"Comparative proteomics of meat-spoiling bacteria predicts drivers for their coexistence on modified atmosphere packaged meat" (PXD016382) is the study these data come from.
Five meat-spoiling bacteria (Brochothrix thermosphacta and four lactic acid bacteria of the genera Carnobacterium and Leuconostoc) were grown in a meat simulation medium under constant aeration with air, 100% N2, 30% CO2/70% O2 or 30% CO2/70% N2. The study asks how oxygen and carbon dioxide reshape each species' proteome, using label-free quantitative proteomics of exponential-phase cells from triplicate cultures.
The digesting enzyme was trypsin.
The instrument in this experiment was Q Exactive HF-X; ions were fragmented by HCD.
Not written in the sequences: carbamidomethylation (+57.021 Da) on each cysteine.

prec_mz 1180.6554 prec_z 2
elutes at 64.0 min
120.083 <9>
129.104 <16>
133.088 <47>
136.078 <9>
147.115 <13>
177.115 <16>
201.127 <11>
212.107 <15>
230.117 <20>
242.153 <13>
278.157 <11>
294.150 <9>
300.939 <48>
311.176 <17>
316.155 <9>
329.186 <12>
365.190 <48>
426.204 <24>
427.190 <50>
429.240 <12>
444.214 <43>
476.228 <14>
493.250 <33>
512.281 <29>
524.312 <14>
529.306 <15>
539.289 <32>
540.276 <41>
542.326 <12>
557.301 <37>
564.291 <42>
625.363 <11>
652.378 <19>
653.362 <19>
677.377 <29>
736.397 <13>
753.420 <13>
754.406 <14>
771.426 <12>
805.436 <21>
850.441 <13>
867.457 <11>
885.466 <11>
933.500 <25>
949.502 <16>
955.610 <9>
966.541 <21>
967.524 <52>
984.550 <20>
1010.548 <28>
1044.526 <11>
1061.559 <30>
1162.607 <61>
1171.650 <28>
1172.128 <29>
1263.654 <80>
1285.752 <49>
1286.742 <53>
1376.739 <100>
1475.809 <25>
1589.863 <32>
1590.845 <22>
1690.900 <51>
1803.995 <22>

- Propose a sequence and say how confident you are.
  QTVDILTNVLTTQQQLAQSMK (high)

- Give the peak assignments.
  y1-H2O+ at 129.104; y1+ at 147.115; int. TV at 201.127; b2-H2O+ at 212.107; b2+ at 230.117; int. QL at 242.153; y2+ at 278.157; b3-H2O+ at 311.176; int. TVD at 316.155; b3+ at 329.186; y3+ at 365.190; b4-H2O+ at 426.204; b4-NH3+ at 427.190; int. TVDI at 429.240; b4+ at 444.214; y4-NH3+ at 476.228; y4+ at 493.250; a5+ at 529.306; b5-H2O+ at 539.289; b5-NH3+ at 540.276; b5+ at 557.301; y5+ at 564.291; b6-H2O+ at 652.378; b6-NH3+ at 653.362; y6+ at 677.377; b7-H2O+ at 753.420; b7-NH3+ at 754.406; y7+ at 805.436; y8+ at 933.500; b9-H2O+ at 966.541; b9-NH3+ at 967.524; b9+ at 984.550; y9-NH3+ at 1044.526; y9+ at 1061.559; y10+ at 1162.607; precursor-H2O++ at 1171.650; precursor-NH3++ at 1172.128; y11+ at 1263.654; y12+ at 1376.739; y13+ at 1475.809; y14+ at 1589.863; y15+ at 1690.900; y16+ at 1803.995

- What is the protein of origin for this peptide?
  Exodeoxyribonuclease 7 large subunit (xseA, A0A291KHF5, Brochothrix thermosphacta), residues 270 to 290.